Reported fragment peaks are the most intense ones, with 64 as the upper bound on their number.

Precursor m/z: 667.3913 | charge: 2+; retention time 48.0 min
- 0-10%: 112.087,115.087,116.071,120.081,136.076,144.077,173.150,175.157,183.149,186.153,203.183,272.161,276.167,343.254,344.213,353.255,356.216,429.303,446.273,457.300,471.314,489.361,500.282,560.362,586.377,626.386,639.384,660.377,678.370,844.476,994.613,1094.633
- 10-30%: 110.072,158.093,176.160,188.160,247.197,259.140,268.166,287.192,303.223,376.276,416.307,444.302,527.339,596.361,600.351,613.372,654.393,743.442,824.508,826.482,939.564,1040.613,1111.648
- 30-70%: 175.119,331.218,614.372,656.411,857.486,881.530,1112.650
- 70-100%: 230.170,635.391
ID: (tmt)-TLM(ox)SPLGITR
Confidence: near certain, 99%
Other contenders: n/a
Modifications: a TMT 6/10/11-plex tag on the N-terminus and oxidation on M3 | Chemical formula: C55[13C]4H105N14[15N]O17S | Theoretical neutral mass: 1332.7638 Da | Precursor error: +3.2 ppm | Matched intensity: 61% | Backbone bonds with an ion: 7 of 9 | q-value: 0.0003 | Precursor neutral mass: 1332.768 Da | Stretches of unproven order: P5-L6, G7-I8
Annotation: 175.119: y1 | 276.167: y2 | 446.273: y4 | 656.411: y6 | 743.442: y7 | 331.218: b1 | 444.302: b2 | 678.370: b4 | 158.093: y1-NH3 | 259.140: y2-NH3 | 639.384: y6-NH3 | 826.482: y8-CH4SO | 939.564: y9-CH4SO | 527.339: b3-CH4SO | 614.372: b4-CH4SO | 824.508: b6-CH4SO | 881.530: b7-CH4SO | 994.613: b8-CH4SO | 303.223: a1 | 416.307: a2 | 635.391: precursor-CH4SO^2 | 268.166: internal-PLG | 272.161: internal-GIT | 112.087: R-NH3 immonium | 230.170: tag ion

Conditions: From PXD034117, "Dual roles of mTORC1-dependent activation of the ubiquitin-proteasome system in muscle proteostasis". The biological source of the sample is Mus musculus. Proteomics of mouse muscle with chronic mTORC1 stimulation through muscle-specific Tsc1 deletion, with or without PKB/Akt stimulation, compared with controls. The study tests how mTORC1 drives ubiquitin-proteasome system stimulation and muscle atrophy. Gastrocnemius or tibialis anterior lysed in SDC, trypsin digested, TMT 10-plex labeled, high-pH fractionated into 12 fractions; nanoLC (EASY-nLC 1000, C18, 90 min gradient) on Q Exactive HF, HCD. Experimental condition: material: skeletal muscle. Digest: trypsin. Tandem mass spectra were obtained on Q Exactive HF.